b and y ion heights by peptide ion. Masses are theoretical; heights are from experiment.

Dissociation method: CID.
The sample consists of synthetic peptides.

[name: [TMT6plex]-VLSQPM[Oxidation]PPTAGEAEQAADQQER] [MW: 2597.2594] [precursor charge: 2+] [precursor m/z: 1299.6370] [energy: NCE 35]
442.323  2 b2+;
529.355  2 b3+;
560.279  7 y4+;
657.413  9 b4+;
675.306  1 y5+;
746.343  1 y6+;
754.466  1 b5+;
817.380  1 y7+;
849.390  3 y16++;
901.501  5 b6+;
945.438  2 y8+;
971.434  1 y18++;
1074.481  1 y9+;
1145.518  3 y10+;
1267.692  100 b10+;
1331.582  4 y12+;
1402.619  2 y13+;
1453.756  1 b12+;
1600.720  1 y15+;
1653.836  1 b14+;
1697.773  12 y16+;
1781.894  1 b15+;
1923.968  1 b17+;
1941.861  8 y18+

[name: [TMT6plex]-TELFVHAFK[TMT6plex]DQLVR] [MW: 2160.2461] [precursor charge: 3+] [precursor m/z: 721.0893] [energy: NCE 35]
331.218  3 b1+;
387.271  1 y3+;
460.260  15 b2+;
478.774  9 b6++;
494.311  5 y6++;
514.292  5 b7++;
515.330  51 y4+;
567.845  7 y7++;
573.345  20 b3+;
587.827  5 b8++;
603.364  14 y8++;
630.357  21 y5+;
671.893  19 y9++;
766.456  12 b9++;
794.962  4 y11++;
819.481  28 b5+;
823.969  100 b10++;
851.504  17 y12++;
887.998  7 b11++;
916.025  8 y13++;
944.540  19 b12++;
956.540  11 b6+;
987.615  5 y6+;
994.074  29 b13++;
1027.577  4 b7+;
1134.683  6 y7+;
1174.646  2 b8+;
1205.720  6 y8+;
1342.779  4 y9+

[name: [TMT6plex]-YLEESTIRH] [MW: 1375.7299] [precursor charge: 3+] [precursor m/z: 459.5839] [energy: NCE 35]
156.077  14 y1+;
213.135  2 y3++;
263.658  8 y4++;
307.174  24 y5++;
312.178  14 y2+;
371.696  14 y6++;
393.234  14 b1+;
425.262  39 y3+;
436.217  8 y7++;
506.318  39 b2+;
526.310  31 y4+;
611.337  100 b8++;
613.342  41 y5+;
635.360  55 b3+;
742.384  10 y6+;
764.403  31 b4+;
851.435  4 b5+;
952.482  2 b6+

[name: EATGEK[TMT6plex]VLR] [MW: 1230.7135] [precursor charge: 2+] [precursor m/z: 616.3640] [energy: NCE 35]
175.119  6 y1+;
201.087  2 b2+;
288.203  4 y2+;
359.156  3 b4+;
372.768  50 y4++;
387.271  5 y3+;
423.232  3 b6++;
437.290  4 y5++;
465.800  12 y6++;
472.766  2 b7++;
488.199  2 b5+;
516.324  23 y7++;
529.308  4 b8++;
551.843  100 y8++;
744.529  7 y4+;
845.457  9 b6+;
873.572  3 y5+;
930.593  7 y6+;
944.525  17 b7+;
1031.641  6 y7+;
1057.609  41 b8+

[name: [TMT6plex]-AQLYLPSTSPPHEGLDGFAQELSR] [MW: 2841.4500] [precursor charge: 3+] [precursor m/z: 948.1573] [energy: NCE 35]
301.207  7 b1+;
375.235  4 y3+;
429.266  15 b2+;
454.235  3 y8++;
504.278  6 y4+;
542.350  15 b3+;
568.291  1 y10++;
632.336  9 y5+;
661.323  6 y12++;
703.373  18 y6+;
705.413  43 b4+;
729.852  33 y13++;
761.417  27 b12++;
778.379  12 y14++;
818.497  90 b5+;
825.938  30 b13++;
826.905  100 y15++;
850.442  4 y7+;
854.449  18 b14++;
870.421  21 y16++;
907.463  79 y8+;
910.991  22 b15++;
915.550  66 b6+;
920.945  31 y17++;
964.461  3 y18++;
968.504  33 b16++;
997.015  19 b17++;
1002.582  4 b7+;
1012.987  39 y19++;
1022.490  16 y9+;
1069.529  18 y20++;
1070.549  10 b18++;
1103.630  16 b8+;
1106.068  13 b19++;
1135.574  9 y10+;
1151.061  4 y21++;
1170.097  7 b20++;
1190.662  67 b9+;
1192.596  43 y11+;
1207.603  3 y22++;
1234.618  18 b21++;
1271.632  6 y23++;
1291.160  10 b22++;
1321.638  24 y12+;
1334.676  24 b23++;
1458.697  4 y13+;
1521.826  1 b12+;
1555.750  28 y14+;
1652.803  13 y15+;
1739.835  6 y16+

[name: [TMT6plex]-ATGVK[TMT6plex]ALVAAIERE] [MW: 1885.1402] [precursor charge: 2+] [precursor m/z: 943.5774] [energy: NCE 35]
301.207  12 b1+;
304.162  14 y2+;
402.255  11 b2+;
433.204  4 y3+;
459.276  15 b3+;
546.288  8 y4+;
550.366  38 b7++;
558.345  13 b4+;
599.900  41 b8++;
617.325  14 y5+;
635.418  66 b9++;
664.909  10 y10++;
670.937  100 b10++;
688.362  29 y6+;
714.443  9 y11++;
727.479  33 b11++;
742.954  26 y12++;
787.431  20 y7+;
792.000  39 b12++;
793.477  32 y13++;
870.051  15 b13++;
900.515  21 y8+;
915.603  38 b5+;
971.552  26 y9+;
986.640  19 b6+;
1099.724  20 b7+;
1198.792  23 b8+;
1269.829  10 b9+;
1328.810  10 y10+;
1340.867  9 b10+;
1427.878  5 y11+;
1453.951  4 b11+;
1484.900  5 y12+;
1582.993  9 b12+;
1585.948  10 y13+

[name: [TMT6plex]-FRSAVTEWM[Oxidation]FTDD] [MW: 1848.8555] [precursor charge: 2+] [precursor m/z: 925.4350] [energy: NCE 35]
350.119  1 y3+;
497.188  3 y4+;
510.787  7 b7++;
533.340  2 b2+;
603.827  12 b8++;
620.372  2 b3+;
644.223  2 y5+;
677.345  22 b9++;
691.409  6 b4+;
737.319  5 y12++;
750.879  14 b10++;
790.477  15 b5+;
801.403  17 b11++;
830.303  8 y6+;
858.916  100 b12++;
891.525  8 b6+;
959.345  2 y7+;
1020.568  25 b7+;
1060.393  2 y8+;
1159.461  2 y9+;
1206.647  15 b8+;
1353.682  5 b9+;
1473.631  2 y12+;
1500.751  1 b10+

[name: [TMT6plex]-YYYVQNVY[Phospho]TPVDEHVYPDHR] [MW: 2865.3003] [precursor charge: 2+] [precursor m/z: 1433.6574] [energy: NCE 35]
524.258  12 y4+;
556.297  13 b2+;
682.323  1 y11++;
687.321  35 y5+;
719.360  29 b3+;
786.389  11 y6+;
818.429  37 b4+;
854.362  12 y13++;
923.448  19 y7+;
946.487  22 b5+;
1040.966  6 b14++;
1052.491  100 y8+;
1060.530  36 b6+;
1074.481  12 y17++;
1090.501  10 b15++;
1156.013  14 y18++;
1159.599  50 b7+;
1167.518  19 y9+;
1172.032  12 b16++;
1220.559  7 b17++;
1237.544  15 y19++;
1266.586  46 y10+;
1278.072  24 b18++;
1346.602  29 b19++;
1363.639  82 y11+;
1402.628  57 b8+;
1464.687  22 y12+;
1503.676  23 b9+;
1600.729  6 b10+;
1699.797  21 b11+;
1707.716  6 y13+;
1806.785  9 y14+;
1814.824  72 b12+;
1920.828  5 y15+;
1943.867  12 b13+

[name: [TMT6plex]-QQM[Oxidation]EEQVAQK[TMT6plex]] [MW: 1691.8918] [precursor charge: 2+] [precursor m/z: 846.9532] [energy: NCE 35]
376.276  50 y1+;
504.334  25 y2+;
575.371  75 y3+;
633.323  25 b3+;
674.440  50 y4+;
762.365  25 b4+;
802.498  100 y5+;
931.541  50 y6+;
1118.535  25 b7+;
1189.572  25 b8+

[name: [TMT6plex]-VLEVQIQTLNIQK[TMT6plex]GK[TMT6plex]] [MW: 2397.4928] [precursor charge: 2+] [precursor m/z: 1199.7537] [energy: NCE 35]
376.276  4 y1+;
433.297  2 y2+;
442.323  2 b2+;
571.365  7 b3+;
670.434  5 b4+;
790.555  4 y3+;
798.492  13 b5+;
801.011  3 y10++;
865.040  2 y11++;
911.576  8 b6+;
914.575  3 y12++;
918.614  8 y4+;
979.096  2 y13++;
983.609  4 b13++;
1012.119  2 b14++;
1031.698  3 y5+;
1035.638  8 y14++;
1039.635  7 b7+;
1140.683  5 b8+;
1145.741  100 y6+;
1253.767  1 b9+;
1258.825  6 y7+;
1359.872  9 y8+;
1367.810  5 b10+;
1480.894  5 b11+;
1487.931  13 y9+;
1601.015  8 y10+;
1608.952  4 b12+;
1729.074  6 y11+;
1828.142  5 y12+;
1957.185  2 y13+;
1966.210  1 b13+

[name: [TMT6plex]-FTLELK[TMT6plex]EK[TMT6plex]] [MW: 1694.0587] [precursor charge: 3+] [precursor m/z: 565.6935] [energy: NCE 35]
376.276  28 y1+;
377.239  24 b1+;
431.792  13 y3++;
478.286  13 b2+;
488.334  96 y4++;
505.318  17 y2+;
552.855  13 y5++;
591.370  9 b3+;
595.881  17 b6++;
609.397  26 y6++;
660.402  100 b7++;
720.413  37 b4+;
833.497  7 b5+;
862.576  7 y3+;
975.660  4 y4+

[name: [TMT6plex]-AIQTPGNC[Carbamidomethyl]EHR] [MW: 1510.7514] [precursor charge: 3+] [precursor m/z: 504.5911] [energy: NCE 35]
156.593  1 y2++;
175.119  14 y1+;
301.207  9 b1+;
312.178  15 y2+;
358.151  7 y5++;
386.661  8 y6++;
414.291  24 b2+;
435.188  100 y7++;
441.220  12 y3+;
485.712  13 y8++;
542.350  51 b3+;
549.741  2 y9++;
601.251  17 y4+;
606.283  3 y10++;
643.398  83 b4+;
669.327  25 b10++;
715.294  9 y5+;
772.315  16 y6+;
797.472  4 b6+;
869.368  49 y7+;
911.515  3 b7+;
970.416  4 y8+;
1200.588  1 b9+